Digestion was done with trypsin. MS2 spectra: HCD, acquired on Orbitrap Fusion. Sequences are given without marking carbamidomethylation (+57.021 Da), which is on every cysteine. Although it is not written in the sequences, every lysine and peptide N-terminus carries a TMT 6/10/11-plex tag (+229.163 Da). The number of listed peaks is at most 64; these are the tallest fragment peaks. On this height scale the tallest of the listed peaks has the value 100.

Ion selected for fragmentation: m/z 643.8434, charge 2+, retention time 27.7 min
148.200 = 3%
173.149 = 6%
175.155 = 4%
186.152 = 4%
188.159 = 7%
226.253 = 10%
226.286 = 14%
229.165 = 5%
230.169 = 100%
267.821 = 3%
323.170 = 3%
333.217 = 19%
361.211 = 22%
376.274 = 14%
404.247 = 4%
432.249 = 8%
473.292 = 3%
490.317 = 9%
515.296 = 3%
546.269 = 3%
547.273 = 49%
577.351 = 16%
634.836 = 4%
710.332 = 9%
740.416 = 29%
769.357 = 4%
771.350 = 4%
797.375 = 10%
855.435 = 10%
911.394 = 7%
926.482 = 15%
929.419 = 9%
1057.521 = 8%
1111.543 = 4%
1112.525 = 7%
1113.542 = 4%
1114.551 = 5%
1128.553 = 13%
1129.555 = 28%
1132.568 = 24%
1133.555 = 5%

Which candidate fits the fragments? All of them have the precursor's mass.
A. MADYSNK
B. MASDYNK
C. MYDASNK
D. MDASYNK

A, which is MADYSNK. The b and y ions that match come to 11 for A, 7 for B, 7 for C and 7 for D.

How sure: 0.99
Marked peaks: cleaved tag at 230.169; b3 at 547.273; y4 at 740.416; b1 at 361.211; a1 at 333.217; y3 at 577.351; y6 at 926.482; y1 at 376.274; y5 at 855.435; b5 at 797.375; b4 at 710.332; y2 at 490.317; b2 at 432.249; prec-H2O^2 at 634.836; a2 at 404.247; y2-NH3 at 473.292